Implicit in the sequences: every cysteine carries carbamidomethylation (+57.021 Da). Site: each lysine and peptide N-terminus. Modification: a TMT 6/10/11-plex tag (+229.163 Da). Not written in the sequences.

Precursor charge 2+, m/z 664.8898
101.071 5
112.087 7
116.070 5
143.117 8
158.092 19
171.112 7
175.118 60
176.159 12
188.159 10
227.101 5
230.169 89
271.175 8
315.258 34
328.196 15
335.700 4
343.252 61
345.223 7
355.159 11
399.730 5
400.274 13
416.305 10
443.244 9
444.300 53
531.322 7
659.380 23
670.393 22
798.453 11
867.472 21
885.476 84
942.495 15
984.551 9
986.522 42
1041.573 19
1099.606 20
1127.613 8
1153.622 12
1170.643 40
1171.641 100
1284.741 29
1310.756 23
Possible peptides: {"LTPEQSVGLR": "99%"}
Formula: C55[13C]4H102N15[15N]O18
Error: -0.9 ppm
Explained intensity: 68%
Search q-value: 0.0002
From protein: Probable glutamine--tRNA ligase (NEMVEDRAFT_v1g167786, A7S8N2)
Location: 630-639
Observed mass: 1327.765 Da
Order taken from the database: P3-E4
Peak labels:
* 101.07 = immonium Q
* 112.09 = immonium R-NH3
* 143.12 = internal GL-CO
* 158.09 = y1-NH3
* 171.11 = internal GL
* 175.12 = y1
* 227.10 = internal PE
* 230.17 = cleaved tag
* 271.18 = y2-NH3
* 315.26 = a1
* 328.20 = y3-NH3
* 343.25 = b1
* 345.22 = y3
* 355.16 = internal PEQ
* 416.31 = a2
* 443.24 = y8 2+
* 444.30 = b2
* 531.32 = y5
* 659.38 = y6
* 670.39 = b4
* 798.45 = b5
* 867.47 = b6-H2O
* 885.48 = b6
* 984.55 = b7
* 986.52 = y9
* 1041.57 = b8

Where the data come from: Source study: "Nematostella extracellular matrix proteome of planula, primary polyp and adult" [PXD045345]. This sample is of Nematostella vectensis origin. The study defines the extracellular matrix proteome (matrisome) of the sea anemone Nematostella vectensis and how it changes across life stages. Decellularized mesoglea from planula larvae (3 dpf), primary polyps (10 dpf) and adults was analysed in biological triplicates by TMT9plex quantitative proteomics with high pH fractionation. The sample: material: decellularized mesoglea (extracellular matrix). The digest was prepared with trypsin. The mass spectrometer was Q Exactive.